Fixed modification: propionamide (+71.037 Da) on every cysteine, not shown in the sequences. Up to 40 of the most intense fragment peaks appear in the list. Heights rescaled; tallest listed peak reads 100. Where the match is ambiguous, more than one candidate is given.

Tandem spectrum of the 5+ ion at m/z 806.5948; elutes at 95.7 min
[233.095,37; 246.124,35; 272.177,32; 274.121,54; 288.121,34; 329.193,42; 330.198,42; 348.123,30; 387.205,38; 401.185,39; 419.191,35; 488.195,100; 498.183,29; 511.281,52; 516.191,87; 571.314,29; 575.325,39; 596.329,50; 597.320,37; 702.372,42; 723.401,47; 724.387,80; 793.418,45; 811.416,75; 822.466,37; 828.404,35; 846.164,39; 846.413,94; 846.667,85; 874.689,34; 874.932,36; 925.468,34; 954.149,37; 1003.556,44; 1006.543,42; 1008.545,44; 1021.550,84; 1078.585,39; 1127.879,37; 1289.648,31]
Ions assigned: 596.329 = y6; 724.387 = y7; 811.416 = y8; 1021.550 = y10; 511.281 = y10^2; 575.325 = y11^2; 954.149 = y27^3; 1127.879 = y32^3; 348.123 = b3; 793.418 = y8-H2O; 1003.556 = y10-H2O; 516.191 = b4-H2O; 233.095 = a2; 288.121 = internal ADT; 387.205 = internal SWI
Match: EMSWIADTYASTIGHYDINAHACVTGKPISQGGIHGR as its M+1 isotope
Estimated probability: 0.55
Could also be: none in contention

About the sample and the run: Organism: Homo sapiens. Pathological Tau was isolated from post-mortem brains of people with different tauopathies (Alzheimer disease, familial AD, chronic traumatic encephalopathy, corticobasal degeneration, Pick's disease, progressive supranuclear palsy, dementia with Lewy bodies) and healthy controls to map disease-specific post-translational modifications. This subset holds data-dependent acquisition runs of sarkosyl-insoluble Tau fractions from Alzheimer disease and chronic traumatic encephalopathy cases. Sample details: material: cerebral cortex; clinical group: Alzheimer disease; extract: sarkosyl-insoluble fraction. enzyme=trypsin. Measured on timsTOF Pro.